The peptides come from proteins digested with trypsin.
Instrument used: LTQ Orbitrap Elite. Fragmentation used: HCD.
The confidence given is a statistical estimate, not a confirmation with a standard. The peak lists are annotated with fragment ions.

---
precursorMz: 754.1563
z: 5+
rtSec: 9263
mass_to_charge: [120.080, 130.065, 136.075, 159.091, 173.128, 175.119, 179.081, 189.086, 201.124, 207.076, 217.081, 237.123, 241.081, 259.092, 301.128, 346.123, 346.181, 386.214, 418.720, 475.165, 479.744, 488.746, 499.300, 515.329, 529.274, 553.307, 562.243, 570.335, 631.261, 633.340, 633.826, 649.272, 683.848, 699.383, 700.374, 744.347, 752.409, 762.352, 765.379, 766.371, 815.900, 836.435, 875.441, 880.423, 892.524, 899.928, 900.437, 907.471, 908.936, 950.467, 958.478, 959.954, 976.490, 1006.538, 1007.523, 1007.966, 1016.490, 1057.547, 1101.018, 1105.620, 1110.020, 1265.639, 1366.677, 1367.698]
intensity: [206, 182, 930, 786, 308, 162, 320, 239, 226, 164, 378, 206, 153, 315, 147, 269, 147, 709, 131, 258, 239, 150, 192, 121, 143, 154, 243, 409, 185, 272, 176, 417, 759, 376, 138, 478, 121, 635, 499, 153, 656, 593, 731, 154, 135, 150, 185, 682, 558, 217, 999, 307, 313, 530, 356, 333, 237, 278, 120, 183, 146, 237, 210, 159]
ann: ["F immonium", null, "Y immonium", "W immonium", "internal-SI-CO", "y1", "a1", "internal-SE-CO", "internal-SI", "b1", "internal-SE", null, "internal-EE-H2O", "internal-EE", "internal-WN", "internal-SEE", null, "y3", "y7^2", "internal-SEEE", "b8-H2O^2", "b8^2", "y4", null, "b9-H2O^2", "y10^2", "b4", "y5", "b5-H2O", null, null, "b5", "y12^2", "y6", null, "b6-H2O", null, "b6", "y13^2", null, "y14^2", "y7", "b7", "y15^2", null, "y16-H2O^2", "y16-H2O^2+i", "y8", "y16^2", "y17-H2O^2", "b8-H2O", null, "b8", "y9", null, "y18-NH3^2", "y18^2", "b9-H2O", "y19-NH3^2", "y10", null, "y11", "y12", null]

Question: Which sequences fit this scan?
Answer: (+43.01)-YFAHSILTVSEEEWNTGETYTC(+57.02)VVAHEALPNR, 90%

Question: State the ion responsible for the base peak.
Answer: m/z 958.478 is assigned as b8-H2O, that is, the first 8 residues (YFAHSILT), charge 1+ after loss of water.